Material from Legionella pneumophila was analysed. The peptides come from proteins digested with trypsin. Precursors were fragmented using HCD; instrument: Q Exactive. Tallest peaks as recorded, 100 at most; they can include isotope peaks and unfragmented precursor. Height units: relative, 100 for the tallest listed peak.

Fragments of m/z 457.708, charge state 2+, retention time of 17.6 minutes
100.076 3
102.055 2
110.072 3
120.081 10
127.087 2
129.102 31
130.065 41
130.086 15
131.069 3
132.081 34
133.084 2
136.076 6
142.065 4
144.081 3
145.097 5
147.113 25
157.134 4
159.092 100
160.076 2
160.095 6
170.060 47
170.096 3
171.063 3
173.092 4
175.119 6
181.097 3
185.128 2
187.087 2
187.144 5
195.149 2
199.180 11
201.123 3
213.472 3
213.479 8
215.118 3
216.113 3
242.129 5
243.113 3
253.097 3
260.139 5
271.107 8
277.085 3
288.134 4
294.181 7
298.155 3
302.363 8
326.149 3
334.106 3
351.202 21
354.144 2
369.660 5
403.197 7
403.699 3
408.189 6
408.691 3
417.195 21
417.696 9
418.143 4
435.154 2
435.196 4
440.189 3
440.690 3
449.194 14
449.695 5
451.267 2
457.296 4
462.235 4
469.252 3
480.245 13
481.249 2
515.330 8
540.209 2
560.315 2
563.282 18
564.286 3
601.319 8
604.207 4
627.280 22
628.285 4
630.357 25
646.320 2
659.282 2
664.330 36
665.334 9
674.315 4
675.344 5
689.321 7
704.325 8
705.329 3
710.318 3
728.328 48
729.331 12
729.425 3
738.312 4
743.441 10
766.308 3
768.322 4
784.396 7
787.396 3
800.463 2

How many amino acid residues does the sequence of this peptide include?
It has 7 residues.

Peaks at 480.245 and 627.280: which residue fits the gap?
A residue mass of 147.035, that of methionine (M) with oxidation, matches the observed gap of 147.035.

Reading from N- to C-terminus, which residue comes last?
Lysine [K].

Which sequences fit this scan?
WTM(ox)EGFK [high]

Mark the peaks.
imm E (102.06), imm F (120.08), y1-H2O (129.10), y1-NH3 (130.09), y1 (147.11), imm W (159.09), imm W isotope (160.10), a2 (260.14), b2 (288.13), y2 (294.18), internal M(ox)EG (334.11), y3 (351.20), internal TM(ox)EG (435.15), p-NH3^2 (449.19), p-NH3^2 isotope (449.70), y4-H2O (462.24), y4 (480.25), y4 isotope (481.25), y5-CH4SO (563.28), y5-CH4SO isotope (564.29), y5 (627.28), y5 isotope (628.29), y6-CH4SO (664.33), y6-CH4SO isotope (665.33), y6-H2O (710.32), y6 (728.33), y6 isotope (729.33)

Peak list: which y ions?
y1, y2, y3, y4, y5 and y6.

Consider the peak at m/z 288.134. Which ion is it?
The signal at m/z 288.134 is annotated b2: the first 2 residues (WT), charge 1+.